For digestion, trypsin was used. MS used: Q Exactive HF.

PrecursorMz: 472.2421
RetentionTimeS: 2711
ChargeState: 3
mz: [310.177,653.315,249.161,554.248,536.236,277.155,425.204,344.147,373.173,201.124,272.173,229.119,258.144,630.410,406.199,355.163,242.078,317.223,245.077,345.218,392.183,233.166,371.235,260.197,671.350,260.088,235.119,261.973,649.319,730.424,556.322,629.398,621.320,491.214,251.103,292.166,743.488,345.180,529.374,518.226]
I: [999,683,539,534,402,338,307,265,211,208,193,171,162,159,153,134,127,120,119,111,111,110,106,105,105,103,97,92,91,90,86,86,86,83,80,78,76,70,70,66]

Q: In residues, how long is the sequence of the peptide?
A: The peptide is 12 residues long.

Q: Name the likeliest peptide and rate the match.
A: {"LYLDSGLVEDYK": "99%"}

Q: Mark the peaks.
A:
201.124 → internal-LD-CO
229.119 → internal-LD
242.078 → internal-DSG-H2O
245.077 → internal-ED
249.161 → a2
258.144 → internal-SGL
260.088 → internal-DSG
277.155 → b2
292.166 → y2-H2O
310.177 → y2
344.147 → internal-VED
373.173 → internal-LDSG
392.183 → internal-YLD
425.204 → y3
536.236 → y4-H2O
554.248 → y4
649.319 → b6
653.315 → y5

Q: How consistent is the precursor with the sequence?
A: Error in ppm: +1.2 (calculated m/z 472.2415).